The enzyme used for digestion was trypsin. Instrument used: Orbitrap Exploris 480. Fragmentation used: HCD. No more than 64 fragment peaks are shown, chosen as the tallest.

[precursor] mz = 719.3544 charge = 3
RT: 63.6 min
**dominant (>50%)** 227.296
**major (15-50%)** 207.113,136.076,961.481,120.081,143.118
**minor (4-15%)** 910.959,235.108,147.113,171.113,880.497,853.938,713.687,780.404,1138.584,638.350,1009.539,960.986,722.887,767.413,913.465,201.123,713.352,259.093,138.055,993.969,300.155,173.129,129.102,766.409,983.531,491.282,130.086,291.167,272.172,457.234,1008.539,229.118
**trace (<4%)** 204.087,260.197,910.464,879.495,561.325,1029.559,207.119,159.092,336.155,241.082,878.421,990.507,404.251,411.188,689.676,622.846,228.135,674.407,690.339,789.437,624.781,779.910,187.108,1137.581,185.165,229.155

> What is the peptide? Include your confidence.
AYTNFDAERDALN(deam)IETAIK
How sure: 98%
Other candidates: none in contention

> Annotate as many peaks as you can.
120.081: imm(F) | 129.102: y1-H2O | 130.086: y1-NH3 | 136.076: imm(Y) | 147.113: y1 | 201.123: internal-LN(deam)-CO | 207.113: a2 | 229.118: internal-LN(deam) | 235.108: b2 | 260.197: y2 | 300.155: internal-DAL | 336.155: b3 | 561.325: y5 | 622.846: y11(2+) | 674.407: y6 | 713.352: precursor-H2O(3+) | 713.687: precursor-NH3(3+) | 722.887: y13(2+) | 780.404: y14(2+) | 789.437: y7 | 853.938: y15(2+) | 910.959: y16(2+) | 961.481: y17(2+)

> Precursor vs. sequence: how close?
The error is -0.9 ppm relative to the theoretical m/z of 719.3551.

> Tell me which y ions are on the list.
y1, y2, y5, y6, y7, y11, y13, y14, y15, y16 and y17.

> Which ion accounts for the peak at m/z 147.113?
m/z 147.113 is identified as y1, representing the last residue (K), charge 1+.

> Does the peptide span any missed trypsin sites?
1, namely after R9.